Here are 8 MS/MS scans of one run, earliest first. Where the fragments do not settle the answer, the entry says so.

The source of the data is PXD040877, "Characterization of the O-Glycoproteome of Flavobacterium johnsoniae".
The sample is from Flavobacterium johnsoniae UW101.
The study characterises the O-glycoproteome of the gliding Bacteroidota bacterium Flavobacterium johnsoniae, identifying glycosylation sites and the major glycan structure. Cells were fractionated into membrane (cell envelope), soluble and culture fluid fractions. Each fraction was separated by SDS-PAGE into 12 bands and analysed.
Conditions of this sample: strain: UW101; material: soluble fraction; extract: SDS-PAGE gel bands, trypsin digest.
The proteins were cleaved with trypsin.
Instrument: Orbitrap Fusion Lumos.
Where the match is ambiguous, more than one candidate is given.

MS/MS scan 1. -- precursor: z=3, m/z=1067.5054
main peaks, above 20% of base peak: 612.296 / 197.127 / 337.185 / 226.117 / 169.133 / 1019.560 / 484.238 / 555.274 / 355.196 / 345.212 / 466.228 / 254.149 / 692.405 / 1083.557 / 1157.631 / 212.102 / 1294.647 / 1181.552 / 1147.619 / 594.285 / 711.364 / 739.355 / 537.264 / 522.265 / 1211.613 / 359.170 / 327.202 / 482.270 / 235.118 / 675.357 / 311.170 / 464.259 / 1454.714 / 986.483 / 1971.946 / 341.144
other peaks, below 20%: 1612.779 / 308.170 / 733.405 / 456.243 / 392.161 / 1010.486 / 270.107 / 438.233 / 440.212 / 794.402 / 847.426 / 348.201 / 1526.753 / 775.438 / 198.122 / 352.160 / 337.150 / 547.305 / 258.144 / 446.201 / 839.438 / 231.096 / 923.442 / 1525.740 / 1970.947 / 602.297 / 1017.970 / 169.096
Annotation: 345.212 -> y3+ +PTK; 482.270 -> y4+ +H; 692.405 -> y6+ +PL; 839.438 -> y7+ +M[Oxidation]; 1083.557 -> y9+ +PF; 1211.613 -> y11+ +GA; 1017.970 -> y18++; 197.127 -> b2+ +[Delta:H(2)C(2)]-VA; 254.149 -> b3+ +G; 355.196 -> b4+ +T; 484.238 -> b5+ +E; 555.274 -> b6+ +A; 612.296 -> b7+ +G; 711.364 -> b8+ +V; 327.202 -> y3-H2O+; 464.259 -> y4-H2O+; 775.438 -> y7-CH4SO+; 1019.560 -> y9-CH4SO+; 1147.619 -> y11-CH4SO+; 1454.714 -> y13-CH4SO+; 1612.779 -> y15-CH4SO+; 1970.947 -> y18-CH4SO+; 337.185 -> b4-H2O+; 466.228 -> b5-H2O+; 537.264 -> b6-H2O+; 594.285 -> b7-H2O+; 794.402 -> b9-H2O+; 923.442 -> b10-H2O+; 169.133 -> a2+; 456.243 -> a5+; 169.096 -> int. AP; 198.122 -> int. PQ-CO; 212.102 -> int. PN; 226.117 -> int. PQ; 231.096 -> int. TE; 235.118 -> int. HP; 258.144 -> int. GVT; 348.201 -> int. PLH; 359.170 -> int. PNF; 392.161 -> int. PFM[Oxidation]; 446.201 -> int. PNFS; 602.297 -> int. PFM[Oxidation]PL; 739.355 -> int. PFM[Oxidation]PLH; 1971.946 -> y18-CH4SO+ isotope
Match: [Delta:H(2)C(2)]-VAGTEAGVTEPQPNFSAC[Carbamidomethyl]FGAPFM[Oxidation]PLHPTK
Posterior probability: 0.40

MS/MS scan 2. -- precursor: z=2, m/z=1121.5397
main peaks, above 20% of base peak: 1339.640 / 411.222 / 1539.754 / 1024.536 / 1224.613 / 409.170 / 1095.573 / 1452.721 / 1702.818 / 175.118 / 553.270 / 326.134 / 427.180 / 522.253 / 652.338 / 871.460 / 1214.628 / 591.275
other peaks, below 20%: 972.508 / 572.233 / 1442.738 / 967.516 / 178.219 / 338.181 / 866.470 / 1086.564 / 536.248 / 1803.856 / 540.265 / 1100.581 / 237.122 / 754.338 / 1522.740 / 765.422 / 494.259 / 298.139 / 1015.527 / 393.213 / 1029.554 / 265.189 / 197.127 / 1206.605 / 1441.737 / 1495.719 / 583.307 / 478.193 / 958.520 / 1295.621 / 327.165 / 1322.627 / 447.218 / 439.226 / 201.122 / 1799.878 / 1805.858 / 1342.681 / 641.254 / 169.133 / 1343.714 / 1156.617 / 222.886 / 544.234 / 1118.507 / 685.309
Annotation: 175.118 -> y1+ +R; 338.181 -> y2+ +Y; 439.226 -> y3+ +T; 553.270 -> y4+ +N; 652.338 -> y5+ +V; 765.422 -> y6+ +I; 866.470 -> y7+ +T; 967.516 -> y8+ +T; 1024.536 -> y9+ +G; 1095.573 -> y10+ +A; 1224.613 -> y11+ +E; 1339.640 -> y12+ +D; 1452.721 -> y13+ +I; 1539.754 -> y14+ +S; 1702.818 -> y15+ +Y; 326.134 -> b3+ +ID[Dehydrated]D; 540.265 -> b5+ +LT; 1803.856 -> b17+; 536.248 -> y4-NH3+; 1206.605 -> y11-H2O+; 1322.627 -> y12-NH3+; 1522.740 -> y14-NH3+; 522.253 -> b5-H2O+; 685.309 -> b6-H2O+; 298.139 -> a3+; 201.122 -> int. SI; 427.180 -> int. D[Dehydrated]DLT
Match: ID[Dehydrated]DLTYSIDEAGTTIVNTYR
Posterior probability: 0.45
Next best: IDD[Dehydrated]LTYSIDEAGTTIVNTYR 0.45

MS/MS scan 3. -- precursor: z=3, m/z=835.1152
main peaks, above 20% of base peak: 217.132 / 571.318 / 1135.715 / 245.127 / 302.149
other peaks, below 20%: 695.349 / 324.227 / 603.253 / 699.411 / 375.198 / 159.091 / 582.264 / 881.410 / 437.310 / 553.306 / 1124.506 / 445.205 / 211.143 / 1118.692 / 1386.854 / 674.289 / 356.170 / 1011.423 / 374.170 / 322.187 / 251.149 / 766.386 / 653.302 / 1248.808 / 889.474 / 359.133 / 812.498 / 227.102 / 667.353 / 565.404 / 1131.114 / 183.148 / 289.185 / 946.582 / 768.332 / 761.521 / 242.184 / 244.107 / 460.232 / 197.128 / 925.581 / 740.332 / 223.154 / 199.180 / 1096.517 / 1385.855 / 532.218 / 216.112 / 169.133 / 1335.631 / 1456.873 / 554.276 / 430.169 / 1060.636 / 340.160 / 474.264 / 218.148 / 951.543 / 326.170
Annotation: 375.198 -> y4+; 474.264 -> y5+ +V; 571.318 -> y6+ +P; 699.411 -> y7+ +K; 812.498 -> y8+ +L; 925.581 -> y9+ +I; 1135.715 -> y11+ +PL; 1248.808 -> y12+ +L; 1385.855 -> y13+ +H; 245.127 -> b2+ +[Delta:H(2)C(2)]-AF; 302.149 -> b3+ +G; 603.253 -> b5+ +WD; 674.289 -> b6+ +A; 1118.692 -> y11-NH3+; 217.132 -> a2+; 169.133 -> int. PV-CO; 183.148 -> int. LP-CO; 197.128 -> int. PV; 211.143 -> int. LP; 216.112 -> int. GW-CO; 223.154 -> int. HL-CO; 227.102 -> int. PE; 242.184 -> int. LK; 244.107 -> int. GW; 251.149 -> int. HL; 322.187 -> int. AHL; 324.227 -> int. LPL; 356.170 -> int. FAH; 359.133 -> int. GWD; 374.170 -> int. PEF; 430.169 -> int. GWDA; 437.310 -> int. LPLI; 445.205 -> int. APEF; 565.404 -> int. PLILK; 582.264 -> int. PEFAH; 695.349 -> int. PEFAHL; 159.091 -> immonium W; 1386.854 -> y13+ isotope
Match: [Delta:H(2)C(2)]-AFGWDAPEFAHLPLILKPVGNGK
Posterior probability: 0.85
Precursor error: -7.4 ppm | Matched intensity: 78% | Bonds covered: 13 of 22

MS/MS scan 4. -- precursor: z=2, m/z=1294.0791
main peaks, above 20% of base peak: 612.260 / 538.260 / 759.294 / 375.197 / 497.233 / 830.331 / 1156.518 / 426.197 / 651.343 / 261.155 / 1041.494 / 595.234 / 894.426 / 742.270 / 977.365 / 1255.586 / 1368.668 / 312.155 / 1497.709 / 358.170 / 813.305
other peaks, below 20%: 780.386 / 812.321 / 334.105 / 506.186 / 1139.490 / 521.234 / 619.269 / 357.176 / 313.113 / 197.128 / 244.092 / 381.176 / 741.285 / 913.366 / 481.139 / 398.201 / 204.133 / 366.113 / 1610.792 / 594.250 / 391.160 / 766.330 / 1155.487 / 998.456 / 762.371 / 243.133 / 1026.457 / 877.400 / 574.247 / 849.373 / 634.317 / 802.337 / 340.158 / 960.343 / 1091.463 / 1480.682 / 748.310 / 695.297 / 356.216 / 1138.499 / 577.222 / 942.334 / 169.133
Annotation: 204.133 -> y2+ +GK; 261.155 -> y3+ +G; 375.197 -> y4+ +N; 538.260 -> y5+ +Y; 651.343 -> y6+ +L; 780.386 -> y7+ +E; 894.426 -> y8+ +N; 1041.494 -> y9+ +F; 1156.518 -> y10+ +D; 1255.586 -> y11+ +V; 1368.668 -> y12+ +L; 1497.709 -> y13+ +E; 1610.792 -> y14+ +I; 759.294 -> b7+; 830.331 -> b8+ +A; 977.365 -> b9+ +M[Oxidation]; 358.170 -> y4-NH3+; 521.234 -> y5-NH3+; 634.317 -> y6-NH3+; 762.371 -> y7-H2O+; 877.400 -> y8-NH3+; 1139.490 -> y10-NH3+; 1480.682 -> y13-NH3+; 741.285 -> b7-H2O+; 742.270 -> b7-NH3+; 812.321 -> b8-H2O+; 813.305 -> b8-NH3+; 913.366 -> b9-CH4SO+; 960.343 -> b9-NH3+; 1026.457 -> b10-CH4SO+; 1155.487 -> b11-CH4SO+; 802.337 -> a8+; 243.133 -> int. IE; 244.092 -> int. NE; 356.216 -> int. IEL; 357.176 -> int. NEL; 391.160 -> int. FNE; 506.186 -> int. DFNE
Match: [Acetyl]-LGDNADMAM[Oxidation]IELVDFNELYNGGK
Posterior probability: 0.25

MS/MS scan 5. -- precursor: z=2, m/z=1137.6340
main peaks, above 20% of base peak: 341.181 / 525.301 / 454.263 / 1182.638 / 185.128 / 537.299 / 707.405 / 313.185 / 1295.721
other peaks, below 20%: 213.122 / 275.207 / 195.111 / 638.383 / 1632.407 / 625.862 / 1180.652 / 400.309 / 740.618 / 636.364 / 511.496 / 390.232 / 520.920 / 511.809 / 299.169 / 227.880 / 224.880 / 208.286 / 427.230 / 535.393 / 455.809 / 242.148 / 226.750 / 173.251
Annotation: 275.207 -> y2+ +KK; 390.232 -> y3+ +D; 537.299 -> y4+ +F; 636.364 -> y5+ +V; 707.405 -> y6+ +A; 1182.638 -> y11+; 1295.721 -> y12+ +L; 213.122 -> b2+ +[Acetyl]-AV; 341.181 -> b3+ +Q; 454.263 -> b4+ +I; 525.301 -> b5+ +A; 638.383 -> b6+ +L; 195.111 -> b2-H2O+; 185.128 -> a2+; 313.185 -> a3+; 242.148 -> int. QI; 299.169 -> int. ALN; 427.230 -> int. ALNQ
Match: [Acetyl]-AVQIALNQVLGAYAIAVFDKK
Posterior probability: 0.90
Precursor error: -10.9 ppm | Matched intensity: 74% | Bonds covered: 12 of 20

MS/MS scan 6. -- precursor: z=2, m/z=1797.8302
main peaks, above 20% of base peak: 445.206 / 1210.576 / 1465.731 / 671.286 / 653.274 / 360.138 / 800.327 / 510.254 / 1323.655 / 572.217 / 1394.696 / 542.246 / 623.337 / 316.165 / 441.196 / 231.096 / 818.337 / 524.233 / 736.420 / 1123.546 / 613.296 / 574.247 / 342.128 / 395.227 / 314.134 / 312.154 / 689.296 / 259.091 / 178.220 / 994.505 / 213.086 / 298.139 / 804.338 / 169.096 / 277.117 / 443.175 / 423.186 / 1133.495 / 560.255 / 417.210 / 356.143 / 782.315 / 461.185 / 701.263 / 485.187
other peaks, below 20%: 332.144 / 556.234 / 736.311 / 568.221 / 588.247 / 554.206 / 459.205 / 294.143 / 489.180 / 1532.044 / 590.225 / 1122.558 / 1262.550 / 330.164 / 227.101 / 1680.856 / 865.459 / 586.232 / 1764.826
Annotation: 395.227 -> y3+ +TFK; 510.254 -> y4+ +D; 623.337 -> y5+ +L; 736.420 -> y6+ +I; 865.459 -> y7+ +E; 994.505 -> y8+ +E; 1123.546 -> y9+ +E; 1210.576 -> y10+ +S; 1323.655 -> y11+ +L; 1394.696 -> y12+ +A; 1465.731 -> y13+ +A; 330.164 -> b3+ +EVT; 459.205 -> b4+ +E; 560.255 -> b5+ +T; 689.296 -> b6+ +E; 818.337 -> b7+ +E; 1133.495 -> b10+ +PAF; 312.154 -> b3-H2O+; 441.196 -> b4-H2O+; 542.246 -> b5-H2O+; 671.286 -> b6-H2O+; 800.327 -> b7-H2O+; 169.096 -> int. PA; 213.086 -> int. TE-H2O; 227.101 -> int. EP; 231.096 -> int. TE; 259.091 -> int. EE; 277.117 -> int. FE; 298.139 -> int. EPA; 314.134 -> int. TET-H2O; 316.165 -> int. PAF; 332.144 -> int. TET; 342.128 -> int. ETE-H2O; 356.143 -> int. EEP; 360.138 -> int. ETE; 445.206 -> int. EPAF; 461.185 -> int. TETE; 485.187 -> int. PEEE; 489.180 -> int. ETEE; 524.233 -> int. PAPEE; 586.232 -> int. PEEET; 613.296 -> int. PAFEPA; 653.274 -> int. PAPEEE
Match: EVTETEEPAFEPAPEEETIAALSEEEILDTFK as its M+1 isotope
Posterior probability: 0.98
Matched intensity: 78% | Bonds covered: 17 of 31

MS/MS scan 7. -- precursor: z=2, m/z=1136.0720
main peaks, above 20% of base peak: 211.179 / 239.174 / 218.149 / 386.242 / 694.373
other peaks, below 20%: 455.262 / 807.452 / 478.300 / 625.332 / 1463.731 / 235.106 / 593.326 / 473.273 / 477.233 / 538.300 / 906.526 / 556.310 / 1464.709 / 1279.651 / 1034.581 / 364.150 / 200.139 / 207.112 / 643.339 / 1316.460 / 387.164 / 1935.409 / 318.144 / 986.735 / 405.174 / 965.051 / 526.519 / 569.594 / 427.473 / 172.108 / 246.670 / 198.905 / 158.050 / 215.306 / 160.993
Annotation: 218.149 -> y2+ +AK; 478.300 -> y4+ +FI; 593.326 -> y5+ +D; 694.373 -> y6+ +T; 807.452 -> y7+ +I; 906.526 -> y8+ +V; 1034.581 -> y9+ +Q; 1463.731 -> y13+; 239.174 -> b2+ +[Delta:H(2)C(2)]-VI; 386.242 -> b3+ +F; 473.273 -> b4+ +S; 200.139 -> y2-H2O+; 455.262 -> b4-H2O+; 556.310 -> b5-H2O+; 643.339 -> b6-H2O+; 211.179 -> a2+; 207.112 -> int. FS-CO; 235.106 -> int. FS; 364.150 -> int. TDF; 477.233 -> int. ITDF
Match: [Delta:H(2)C(2)]-VIFSTSFGQEDQVITDFIAK
Posterior probability: 0.85
Precursor error: -7.8 ppm | Matched intensity: 79% | Bonds covered: 11 of 19

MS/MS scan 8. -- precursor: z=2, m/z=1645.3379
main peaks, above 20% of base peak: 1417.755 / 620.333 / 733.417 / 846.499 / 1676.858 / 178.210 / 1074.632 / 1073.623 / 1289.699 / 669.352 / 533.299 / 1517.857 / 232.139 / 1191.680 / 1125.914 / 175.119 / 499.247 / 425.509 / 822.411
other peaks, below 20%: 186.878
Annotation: 175.119 -> y1+ +R; 232.139 -> y2+ +G; 533.299 -> y5+ +STI; 620.333 -> y6+ +S; 733.417 -> y7+ +L; 846.499 -> y8+ +L; 1073.623 -> y10+ +NI; 1289.699 -> y12+ +TD; 1417.755 -> y14+ +GA; 1676.858 -> y16+ +C[Carbamidomethyl]V; 669.352 -> b7+; 1074.632 -> y10+ isotope
Match: GIAQDALIM[Oxidation]NIDDLLC[Carbamidomethyl]VGATDNILLSSTIGR as its M+1 isotope
Posterior probability: 0.90
Matched intensity: 74% | Bonds covered: 11 of 30